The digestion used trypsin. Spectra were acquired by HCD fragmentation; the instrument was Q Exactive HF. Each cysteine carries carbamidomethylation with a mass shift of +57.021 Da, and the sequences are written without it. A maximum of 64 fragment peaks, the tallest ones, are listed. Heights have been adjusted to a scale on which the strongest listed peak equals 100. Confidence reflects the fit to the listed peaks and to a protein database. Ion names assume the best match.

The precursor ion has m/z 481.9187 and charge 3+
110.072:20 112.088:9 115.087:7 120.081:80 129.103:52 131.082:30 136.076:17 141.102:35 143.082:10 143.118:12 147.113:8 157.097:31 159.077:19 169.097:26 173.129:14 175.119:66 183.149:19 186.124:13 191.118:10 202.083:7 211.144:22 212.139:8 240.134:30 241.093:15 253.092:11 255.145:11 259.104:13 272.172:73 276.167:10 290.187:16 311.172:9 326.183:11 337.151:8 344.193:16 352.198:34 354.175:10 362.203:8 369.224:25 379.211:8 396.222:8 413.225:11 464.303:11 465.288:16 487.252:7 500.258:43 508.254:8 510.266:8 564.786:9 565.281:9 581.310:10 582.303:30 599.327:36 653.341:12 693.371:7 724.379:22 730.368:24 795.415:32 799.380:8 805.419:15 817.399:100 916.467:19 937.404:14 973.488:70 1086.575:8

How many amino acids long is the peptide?
The peptide is 15 residues long.

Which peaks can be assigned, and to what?
817.399 y7, 973.488 y9, 175.119 y1, 129.103 a2, 500.258 y4, 599.327 y5, 157.097 b2, 582.303 y5-NH3, 730.368 y6, 110.072 imm. H, 916.467 y8, 259.104 GGGS internal, 186.124 a3, 413.225 y3, 276.167 y2, 112.088 imm. R-NH3, 510.266 b7-H2O, 1086.575 y10, 487.252 y9(2+), 202.083 GGS internal

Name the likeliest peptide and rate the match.
VGGGSLGVSMVSHTR
Posterior probability: 0.99
Runners-up: n/a

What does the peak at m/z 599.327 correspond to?
The signal at m/z 599.327 is annotated y5: the last 5 residues (VSHTR), charge 1+.

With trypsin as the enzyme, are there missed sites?
None.

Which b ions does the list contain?
b2.